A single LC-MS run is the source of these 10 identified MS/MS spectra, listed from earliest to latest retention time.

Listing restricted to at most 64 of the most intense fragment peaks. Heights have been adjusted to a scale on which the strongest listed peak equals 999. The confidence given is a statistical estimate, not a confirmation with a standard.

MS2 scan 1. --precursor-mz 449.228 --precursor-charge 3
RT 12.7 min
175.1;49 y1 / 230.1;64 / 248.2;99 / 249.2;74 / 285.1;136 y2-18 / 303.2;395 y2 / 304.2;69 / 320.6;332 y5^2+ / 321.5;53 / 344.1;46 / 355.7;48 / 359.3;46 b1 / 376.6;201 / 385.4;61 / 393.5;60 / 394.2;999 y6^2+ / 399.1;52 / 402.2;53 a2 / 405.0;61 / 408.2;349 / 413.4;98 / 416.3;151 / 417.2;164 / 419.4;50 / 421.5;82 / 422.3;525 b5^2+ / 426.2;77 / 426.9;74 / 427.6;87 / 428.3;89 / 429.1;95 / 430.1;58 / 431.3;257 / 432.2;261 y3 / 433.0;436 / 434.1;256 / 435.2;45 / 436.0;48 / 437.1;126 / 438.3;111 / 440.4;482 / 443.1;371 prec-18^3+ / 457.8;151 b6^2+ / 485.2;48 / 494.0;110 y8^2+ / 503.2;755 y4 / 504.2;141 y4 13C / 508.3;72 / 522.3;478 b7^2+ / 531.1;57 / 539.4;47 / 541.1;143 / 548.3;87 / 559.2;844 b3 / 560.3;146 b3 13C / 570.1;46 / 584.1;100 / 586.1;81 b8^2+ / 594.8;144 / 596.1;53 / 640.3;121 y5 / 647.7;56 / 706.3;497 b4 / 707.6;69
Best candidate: [TMT6plex]-EAEFHAEQR 0.99
Mods: a TMT 6/10/11-plex tag on the N-terminus | Chemical formula: C55[13C]4H89N16[15N]O19 | Intensity explained: 57% | Cleavages seen: 7 of 8 | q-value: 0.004

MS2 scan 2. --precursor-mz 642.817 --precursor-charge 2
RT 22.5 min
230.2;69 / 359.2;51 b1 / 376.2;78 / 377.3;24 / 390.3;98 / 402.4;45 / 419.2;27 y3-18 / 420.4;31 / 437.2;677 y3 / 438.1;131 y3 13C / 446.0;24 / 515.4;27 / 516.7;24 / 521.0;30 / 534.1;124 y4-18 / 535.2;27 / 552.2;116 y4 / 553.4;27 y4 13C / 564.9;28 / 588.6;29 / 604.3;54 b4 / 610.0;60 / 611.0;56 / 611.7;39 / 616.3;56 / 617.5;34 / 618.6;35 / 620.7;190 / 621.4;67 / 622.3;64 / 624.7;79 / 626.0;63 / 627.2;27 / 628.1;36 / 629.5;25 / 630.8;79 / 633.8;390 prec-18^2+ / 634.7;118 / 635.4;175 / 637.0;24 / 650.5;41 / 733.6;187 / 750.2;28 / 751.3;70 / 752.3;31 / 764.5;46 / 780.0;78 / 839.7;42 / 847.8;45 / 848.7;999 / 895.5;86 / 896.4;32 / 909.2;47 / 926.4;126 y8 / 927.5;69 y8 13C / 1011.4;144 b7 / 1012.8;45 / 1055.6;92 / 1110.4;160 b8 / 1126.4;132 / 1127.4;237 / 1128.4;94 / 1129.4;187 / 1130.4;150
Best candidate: [TMT6plex]-ESSAEDYVR 0.99
Mods: a TMT 6/10/11-plex tag on the N-terminus | Chemical formula: C51[13C]4H86N13[15N]O21 | Intensity explained: 32% | Cleavages seen: 6 of 8 | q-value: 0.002

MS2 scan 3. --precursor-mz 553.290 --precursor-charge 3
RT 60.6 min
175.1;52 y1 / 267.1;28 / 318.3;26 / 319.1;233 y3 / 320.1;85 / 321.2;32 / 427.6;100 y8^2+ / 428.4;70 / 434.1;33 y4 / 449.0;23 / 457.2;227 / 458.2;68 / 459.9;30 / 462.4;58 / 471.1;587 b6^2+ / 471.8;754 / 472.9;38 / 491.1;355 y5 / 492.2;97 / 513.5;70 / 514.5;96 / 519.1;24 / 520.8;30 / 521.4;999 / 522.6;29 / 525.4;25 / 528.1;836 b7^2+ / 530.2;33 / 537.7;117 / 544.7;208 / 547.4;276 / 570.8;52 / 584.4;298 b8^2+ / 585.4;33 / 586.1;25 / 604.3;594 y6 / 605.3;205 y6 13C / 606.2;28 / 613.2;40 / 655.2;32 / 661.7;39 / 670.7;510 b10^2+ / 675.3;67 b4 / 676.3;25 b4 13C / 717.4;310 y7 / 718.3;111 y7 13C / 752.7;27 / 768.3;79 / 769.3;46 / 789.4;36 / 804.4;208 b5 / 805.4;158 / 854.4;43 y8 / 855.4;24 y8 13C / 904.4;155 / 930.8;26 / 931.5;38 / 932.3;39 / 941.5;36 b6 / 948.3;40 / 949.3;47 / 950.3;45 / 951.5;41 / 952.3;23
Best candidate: [TMT6plex]-VMSQEHLLGDGSR 0.99
Mods: a TMT 6/10/11-plex tag on the N-terminus | Chemical formula: C66[13C]4H117N20[15N]O23S | Intensity explained: 51% | Cleavages seen: 8 of 12 | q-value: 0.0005

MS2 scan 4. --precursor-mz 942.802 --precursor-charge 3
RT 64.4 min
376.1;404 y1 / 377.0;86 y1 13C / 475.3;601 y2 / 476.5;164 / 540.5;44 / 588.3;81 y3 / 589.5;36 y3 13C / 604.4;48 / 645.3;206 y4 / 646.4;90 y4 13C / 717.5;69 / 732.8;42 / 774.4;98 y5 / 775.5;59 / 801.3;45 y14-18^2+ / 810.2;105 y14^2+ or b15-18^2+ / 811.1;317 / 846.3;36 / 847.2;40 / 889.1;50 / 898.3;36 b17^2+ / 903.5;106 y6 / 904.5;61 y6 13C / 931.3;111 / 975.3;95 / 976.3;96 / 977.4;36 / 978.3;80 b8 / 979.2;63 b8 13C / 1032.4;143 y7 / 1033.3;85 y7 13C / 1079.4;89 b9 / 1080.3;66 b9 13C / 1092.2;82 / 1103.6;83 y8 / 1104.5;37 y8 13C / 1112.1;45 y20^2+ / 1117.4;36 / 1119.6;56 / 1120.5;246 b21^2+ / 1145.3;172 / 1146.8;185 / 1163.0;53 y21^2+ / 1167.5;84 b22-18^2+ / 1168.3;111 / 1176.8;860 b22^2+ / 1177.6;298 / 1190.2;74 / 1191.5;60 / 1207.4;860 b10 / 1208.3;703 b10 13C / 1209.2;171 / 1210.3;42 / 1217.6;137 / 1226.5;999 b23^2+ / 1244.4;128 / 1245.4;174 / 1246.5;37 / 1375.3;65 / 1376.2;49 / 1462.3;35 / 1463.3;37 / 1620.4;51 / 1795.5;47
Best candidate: [TMT6plex]-GDTTSSAETQPASSSSAEEEGIVK[TMT6plex] 0.99
Mods: a TMT 6/10/11-plex tag on the N-terminus and a TMT 6/10/11-plex tag on K24 | Chemical formula: C110[13C]8H194N28[15N]2O49 | Intensity explained: 66% | Cleavages seen: 13 of 23 | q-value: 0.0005

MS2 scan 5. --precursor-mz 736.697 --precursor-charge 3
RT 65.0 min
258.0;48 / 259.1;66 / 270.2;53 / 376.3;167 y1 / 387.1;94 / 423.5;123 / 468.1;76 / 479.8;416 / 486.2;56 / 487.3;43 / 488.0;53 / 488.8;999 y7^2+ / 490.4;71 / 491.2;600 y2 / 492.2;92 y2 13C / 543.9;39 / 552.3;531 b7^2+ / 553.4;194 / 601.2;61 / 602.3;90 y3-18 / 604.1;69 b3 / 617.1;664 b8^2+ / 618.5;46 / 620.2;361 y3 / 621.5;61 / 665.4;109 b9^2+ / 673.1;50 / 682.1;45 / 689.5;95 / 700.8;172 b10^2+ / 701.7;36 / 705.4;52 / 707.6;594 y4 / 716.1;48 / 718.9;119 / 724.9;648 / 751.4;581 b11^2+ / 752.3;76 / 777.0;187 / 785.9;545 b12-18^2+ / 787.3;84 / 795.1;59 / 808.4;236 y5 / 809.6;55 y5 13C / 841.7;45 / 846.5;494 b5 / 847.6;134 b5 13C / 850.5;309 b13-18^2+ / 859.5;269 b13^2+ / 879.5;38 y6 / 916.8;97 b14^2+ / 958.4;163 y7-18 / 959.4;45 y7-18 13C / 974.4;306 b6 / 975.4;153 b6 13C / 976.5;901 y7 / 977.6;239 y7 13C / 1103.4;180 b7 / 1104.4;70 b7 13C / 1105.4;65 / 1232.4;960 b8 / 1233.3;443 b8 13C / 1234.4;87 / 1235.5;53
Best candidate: [TMT6plex]-MNEEIQEEPATSEDK[TMT6plex] 0.99
Mods: a TMT 6/10/11-plex tag on the N-terminus and a TMT 6/10/11-plex tag on K15 | Chemical formula: C86[13C]8H152N20[15N]2O36S | Intensity explained: 77% | Cleavages seen: 11 of 14 | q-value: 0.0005

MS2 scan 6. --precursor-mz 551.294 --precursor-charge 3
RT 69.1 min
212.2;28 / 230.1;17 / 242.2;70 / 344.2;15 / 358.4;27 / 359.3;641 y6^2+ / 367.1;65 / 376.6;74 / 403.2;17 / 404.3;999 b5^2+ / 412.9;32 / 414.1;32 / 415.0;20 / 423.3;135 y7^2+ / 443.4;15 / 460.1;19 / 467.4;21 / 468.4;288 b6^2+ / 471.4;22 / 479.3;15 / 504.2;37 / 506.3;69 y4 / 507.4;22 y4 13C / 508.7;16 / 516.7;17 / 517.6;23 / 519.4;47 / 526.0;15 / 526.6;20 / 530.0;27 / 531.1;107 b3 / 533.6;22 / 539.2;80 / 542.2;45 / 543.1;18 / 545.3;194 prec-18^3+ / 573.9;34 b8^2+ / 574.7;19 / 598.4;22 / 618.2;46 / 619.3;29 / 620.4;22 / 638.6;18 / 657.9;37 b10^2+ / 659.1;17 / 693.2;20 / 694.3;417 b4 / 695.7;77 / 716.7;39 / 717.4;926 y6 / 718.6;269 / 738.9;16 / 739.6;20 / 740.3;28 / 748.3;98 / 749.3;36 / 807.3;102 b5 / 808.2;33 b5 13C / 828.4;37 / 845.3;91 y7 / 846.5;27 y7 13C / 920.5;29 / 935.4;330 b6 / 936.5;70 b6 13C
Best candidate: [TMT6plex]-ATEYLQPNPAYR 0.99
Mods: a TMT 6/10/11-plex tag on the N-terminus | Chemical formula: C72[13C]4H115N18[15N]O22 | Intensity explained: 73% | Cleavages seen: 6 of 11 | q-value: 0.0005

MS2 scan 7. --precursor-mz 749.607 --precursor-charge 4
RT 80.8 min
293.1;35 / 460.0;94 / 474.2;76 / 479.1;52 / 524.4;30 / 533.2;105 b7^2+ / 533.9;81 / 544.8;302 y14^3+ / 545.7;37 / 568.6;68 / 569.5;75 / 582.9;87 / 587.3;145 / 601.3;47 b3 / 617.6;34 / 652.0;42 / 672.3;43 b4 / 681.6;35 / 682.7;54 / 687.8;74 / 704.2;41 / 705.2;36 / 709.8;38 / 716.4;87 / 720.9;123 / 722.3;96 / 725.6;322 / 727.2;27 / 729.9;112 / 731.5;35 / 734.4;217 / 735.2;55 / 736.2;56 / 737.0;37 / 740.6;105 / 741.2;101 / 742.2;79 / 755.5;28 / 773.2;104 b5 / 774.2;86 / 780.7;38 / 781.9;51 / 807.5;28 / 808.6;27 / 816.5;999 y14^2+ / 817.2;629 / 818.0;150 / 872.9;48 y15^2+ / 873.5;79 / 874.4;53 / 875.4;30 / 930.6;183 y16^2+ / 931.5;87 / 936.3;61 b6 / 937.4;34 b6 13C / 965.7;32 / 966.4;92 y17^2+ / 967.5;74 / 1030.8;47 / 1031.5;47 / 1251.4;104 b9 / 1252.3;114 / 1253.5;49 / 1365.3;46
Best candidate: [TMT6plex]-EIEATYEADIPEEGC[Carbamidomethyl]GHHPLQQSR 0.90
Mods: a TMT 6/10/11-plex tag on the N-terminus and carbamidomethylation on C15 | Chemical formula: C124[13C]4H196N35[15N]O45S | Intensity explained: 33% | Cleavages seen: 8 of 23 | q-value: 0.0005

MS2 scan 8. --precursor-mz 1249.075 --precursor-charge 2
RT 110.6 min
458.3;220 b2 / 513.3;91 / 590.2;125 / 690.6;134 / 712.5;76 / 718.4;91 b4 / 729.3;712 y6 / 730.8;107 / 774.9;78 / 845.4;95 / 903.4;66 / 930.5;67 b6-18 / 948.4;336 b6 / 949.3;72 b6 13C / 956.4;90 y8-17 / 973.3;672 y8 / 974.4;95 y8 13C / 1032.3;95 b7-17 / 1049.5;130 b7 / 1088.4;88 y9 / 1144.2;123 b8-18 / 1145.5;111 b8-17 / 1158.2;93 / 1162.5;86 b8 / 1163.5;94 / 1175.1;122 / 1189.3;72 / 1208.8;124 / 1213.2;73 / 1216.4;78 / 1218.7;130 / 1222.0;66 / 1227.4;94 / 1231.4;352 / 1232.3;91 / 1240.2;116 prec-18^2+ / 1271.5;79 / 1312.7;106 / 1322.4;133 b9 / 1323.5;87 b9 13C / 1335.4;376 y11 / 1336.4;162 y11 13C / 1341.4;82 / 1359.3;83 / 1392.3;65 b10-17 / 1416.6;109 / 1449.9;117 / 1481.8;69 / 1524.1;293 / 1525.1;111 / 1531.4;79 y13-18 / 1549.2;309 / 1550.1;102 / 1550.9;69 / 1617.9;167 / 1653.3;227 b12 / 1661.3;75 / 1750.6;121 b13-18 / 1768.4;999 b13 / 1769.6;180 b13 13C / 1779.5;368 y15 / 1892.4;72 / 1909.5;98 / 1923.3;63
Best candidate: [TMT6plex]-NNMETETLC[Carbamidomethyl]SDEDAQELLR 0.99
Mods: a TMT 6/10/11-plex tag on the N-terminus and carbamidomethylation on C9 | Chemical formula: C97[13C]4H166N27[15N]O41S2 | Intensity explained: 59% | Cleavages seen: 10 of 18 | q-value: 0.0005

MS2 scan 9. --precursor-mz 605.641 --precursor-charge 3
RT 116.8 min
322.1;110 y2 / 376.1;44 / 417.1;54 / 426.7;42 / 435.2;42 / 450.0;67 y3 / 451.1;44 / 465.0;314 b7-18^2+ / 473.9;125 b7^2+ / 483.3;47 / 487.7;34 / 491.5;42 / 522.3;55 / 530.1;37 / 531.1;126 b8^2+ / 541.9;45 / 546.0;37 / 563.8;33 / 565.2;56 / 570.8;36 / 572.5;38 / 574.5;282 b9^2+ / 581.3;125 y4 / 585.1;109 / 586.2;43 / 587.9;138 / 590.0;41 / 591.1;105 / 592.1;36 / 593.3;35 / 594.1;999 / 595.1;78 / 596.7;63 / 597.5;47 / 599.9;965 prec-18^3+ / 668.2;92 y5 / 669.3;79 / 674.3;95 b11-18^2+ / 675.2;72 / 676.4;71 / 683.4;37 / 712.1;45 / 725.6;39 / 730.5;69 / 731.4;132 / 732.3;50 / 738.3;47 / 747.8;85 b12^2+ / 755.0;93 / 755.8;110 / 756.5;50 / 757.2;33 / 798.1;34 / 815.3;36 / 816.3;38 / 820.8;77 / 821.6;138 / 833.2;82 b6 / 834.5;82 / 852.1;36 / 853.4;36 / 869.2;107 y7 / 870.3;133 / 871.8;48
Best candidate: [TMT6plex]-LSNMGTLNSSMQFR 0.99
Mods: a TMT 6/10/11-plex tag on the N-terminus | Chemical formula: C73[13C]4H128N21[15N]O24S2 | Intensity explained: 39% | Cleavages seen: 7 of 13 | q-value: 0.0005

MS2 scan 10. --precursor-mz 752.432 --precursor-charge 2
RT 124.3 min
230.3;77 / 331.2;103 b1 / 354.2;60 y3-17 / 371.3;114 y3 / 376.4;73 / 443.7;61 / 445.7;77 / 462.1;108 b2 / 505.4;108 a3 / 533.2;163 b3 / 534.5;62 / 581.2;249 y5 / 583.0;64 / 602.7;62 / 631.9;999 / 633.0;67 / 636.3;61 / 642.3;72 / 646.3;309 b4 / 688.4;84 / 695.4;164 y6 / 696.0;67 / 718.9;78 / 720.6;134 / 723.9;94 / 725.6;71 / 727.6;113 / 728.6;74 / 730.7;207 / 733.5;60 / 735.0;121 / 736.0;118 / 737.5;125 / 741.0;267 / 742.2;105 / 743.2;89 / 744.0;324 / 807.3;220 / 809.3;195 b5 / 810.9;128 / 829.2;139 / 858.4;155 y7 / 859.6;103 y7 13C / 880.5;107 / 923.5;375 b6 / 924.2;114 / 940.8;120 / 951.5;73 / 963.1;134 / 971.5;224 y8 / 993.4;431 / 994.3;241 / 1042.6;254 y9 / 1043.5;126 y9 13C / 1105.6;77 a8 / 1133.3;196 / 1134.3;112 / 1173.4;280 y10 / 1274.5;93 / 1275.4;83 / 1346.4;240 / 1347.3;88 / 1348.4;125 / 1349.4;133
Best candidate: [TMT6plex]-TMALYNPIPVR 0.99
Mods: a TMT 6/10/11-plex tag on the N-terminus | Chemical formula: C66[13C]4H115N16[15N]O17S | Intensity explained: 32% | Cleavages seen: 7 of 10 | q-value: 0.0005

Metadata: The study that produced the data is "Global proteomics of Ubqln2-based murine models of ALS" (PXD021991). Species listed for the study: Homo sapiens and Mus musculus. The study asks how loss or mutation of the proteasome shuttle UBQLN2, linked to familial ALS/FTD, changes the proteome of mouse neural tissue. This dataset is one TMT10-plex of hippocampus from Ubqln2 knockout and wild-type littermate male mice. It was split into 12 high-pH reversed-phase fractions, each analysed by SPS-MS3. The sample: material: hippocampus; tmt channels: Ubqln2 knockout and wild type littermates mixed; method: TMT10-plex SPS-MS3, Orbitrap Fusion; fraction: 4. Proteins were subjected to digestion with trypsin. Precursors were fragmented using CID. Fragment masses are of low resolution, good to about 0.5 m/z.